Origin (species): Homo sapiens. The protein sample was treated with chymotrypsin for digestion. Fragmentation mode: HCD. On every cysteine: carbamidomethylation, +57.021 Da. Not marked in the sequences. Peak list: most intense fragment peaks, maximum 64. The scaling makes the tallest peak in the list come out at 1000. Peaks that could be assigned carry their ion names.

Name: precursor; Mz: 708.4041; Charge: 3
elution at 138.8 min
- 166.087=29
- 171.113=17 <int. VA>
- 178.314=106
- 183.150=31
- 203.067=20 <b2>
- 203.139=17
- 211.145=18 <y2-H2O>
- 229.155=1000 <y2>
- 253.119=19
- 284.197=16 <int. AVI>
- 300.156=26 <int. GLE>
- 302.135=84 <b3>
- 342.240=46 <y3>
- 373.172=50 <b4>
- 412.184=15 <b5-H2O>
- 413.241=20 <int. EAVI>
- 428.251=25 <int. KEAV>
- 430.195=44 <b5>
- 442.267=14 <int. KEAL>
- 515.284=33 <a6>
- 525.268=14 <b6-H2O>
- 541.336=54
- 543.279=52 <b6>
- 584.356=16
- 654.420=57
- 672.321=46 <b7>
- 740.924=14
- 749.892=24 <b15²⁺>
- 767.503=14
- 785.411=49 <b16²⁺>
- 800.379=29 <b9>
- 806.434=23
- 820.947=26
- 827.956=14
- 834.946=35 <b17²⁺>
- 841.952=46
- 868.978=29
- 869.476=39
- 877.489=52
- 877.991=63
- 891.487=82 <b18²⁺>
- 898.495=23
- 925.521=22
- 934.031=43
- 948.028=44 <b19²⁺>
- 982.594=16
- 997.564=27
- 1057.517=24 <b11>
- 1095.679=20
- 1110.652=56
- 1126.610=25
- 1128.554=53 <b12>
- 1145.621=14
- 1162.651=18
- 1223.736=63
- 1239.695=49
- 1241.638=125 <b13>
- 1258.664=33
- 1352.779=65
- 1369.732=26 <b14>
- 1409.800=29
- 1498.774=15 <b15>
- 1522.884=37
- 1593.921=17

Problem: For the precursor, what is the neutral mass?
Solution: Neutral mass: 2122.190 Da; formula: (m/z − 1.00728) × 3.

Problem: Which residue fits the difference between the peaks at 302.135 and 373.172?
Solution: The gap is 71.037, which matches alanine (A), residue mass 71.037.

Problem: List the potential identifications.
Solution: SDVAGLEGAKEALKEAVILPI [99%]

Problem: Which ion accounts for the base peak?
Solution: What appears at m/z 229.155 is y2, namely the last 2 residues (PI), charge 1+.

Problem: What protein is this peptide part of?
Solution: Vacuolar protein sorting-associated protein 4B (VPS4B, O75351), residues 134 to 154.